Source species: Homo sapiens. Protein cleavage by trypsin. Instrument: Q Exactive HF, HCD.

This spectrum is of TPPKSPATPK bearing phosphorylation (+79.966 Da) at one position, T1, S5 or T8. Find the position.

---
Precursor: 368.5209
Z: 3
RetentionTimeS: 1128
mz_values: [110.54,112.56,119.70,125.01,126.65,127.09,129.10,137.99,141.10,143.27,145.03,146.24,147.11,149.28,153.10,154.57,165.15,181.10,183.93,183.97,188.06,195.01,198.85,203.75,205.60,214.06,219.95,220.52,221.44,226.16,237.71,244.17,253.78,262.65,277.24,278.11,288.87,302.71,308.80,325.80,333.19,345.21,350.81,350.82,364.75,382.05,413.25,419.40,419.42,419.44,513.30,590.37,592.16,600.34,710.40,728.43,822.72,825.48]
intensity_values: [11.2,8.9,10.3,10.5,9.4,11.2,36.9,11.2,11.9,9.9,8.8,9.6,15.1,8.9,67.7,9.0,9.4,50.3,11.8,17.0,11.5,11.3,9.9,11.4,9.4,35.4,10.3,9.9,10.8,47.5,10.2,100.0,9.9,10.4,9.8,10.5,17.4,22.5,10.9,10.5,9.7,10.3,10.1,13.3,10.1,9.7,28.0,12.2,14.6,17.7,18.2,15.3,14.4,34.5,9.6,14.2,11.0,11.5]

The observation of y8^2 at 413.25, y6 at 600.34 and y7 at 728.43 is consistent with T1 and inconsistent with S5. Checked against y8^2 at 413.25, y5 at 513.30 and y6 at 600.34: T1 fits, no fit for T8. Site = T1; peptide = T[Phospho]PPKSPATPK.

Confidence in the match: 99%
Peak assignments: [(244.17, "y2"), (181.10, "b2-H3PO4"), (226.16, "y2-H2O"), (129.10, "y1-H2O"), (600.34, "y6"), (413.25, "y8^2"), (513.30, "y5"), (147.11, "y1"), (728.43, "y7"), (825.48, "y8"), (345.21, "y3")]